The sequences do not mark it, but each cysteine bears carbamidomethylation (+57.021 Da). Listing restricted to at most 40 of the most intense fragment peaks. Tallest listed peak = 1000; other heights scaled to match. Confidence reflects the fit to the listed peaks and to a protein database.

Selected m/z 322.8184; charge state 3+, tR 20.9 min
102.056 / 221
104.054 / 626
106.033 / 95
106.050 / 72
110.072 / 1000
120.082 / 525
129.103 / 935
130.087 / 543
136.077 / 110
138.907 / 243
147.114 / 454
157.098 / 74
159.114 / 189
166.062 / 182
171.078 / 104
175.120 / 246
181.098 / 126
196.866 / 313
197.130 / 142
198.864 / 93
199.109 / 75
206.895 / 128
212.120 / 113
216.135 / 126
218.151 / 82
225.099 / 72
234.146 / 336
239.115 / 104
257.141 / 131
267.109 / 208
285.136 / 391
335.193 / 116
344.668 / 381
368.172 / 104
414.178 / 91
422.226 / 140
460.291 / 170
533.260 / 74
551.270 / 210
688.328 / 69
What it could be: {"MFHESTSK": 0.99}
Calculated mass: 965.4277 Da
Precursor error: +5.9 ppm
Explained intensity: 71%
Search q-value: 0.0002
From protein: Mis12p (MIS12, A0A1D8PRL4)
Protein's organism: Candida albicans
Precursor neutral mass: 965.433 Da
Order not fixed by the main ion series: M1-F2
Interpreted peaks: immonium E 102.056, immonium M 104.054, immonium H 110.072, immonium F 120.082, y1-H2O 129.103, y1-NH3 130.087, y1 147.114, y2-H2O 216.135, y2 234.146, internal HE-CO 239.115, internal FH-CO 257.141, internal HE 267.109, internal FH 285.136, y3 335.193, y6^2+ 344.668, internal FHE 414.178, y4 422.226, y5-H2O 533.260, y5 551.270, y6 688.328

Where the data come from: Derived from Candida albicans. Sample details: material: isolated mitochondria; extract: FASP trypsin digest. The peptides result from digestion with trypsin. Setup: LTQ Orbitrap Elite, HCD.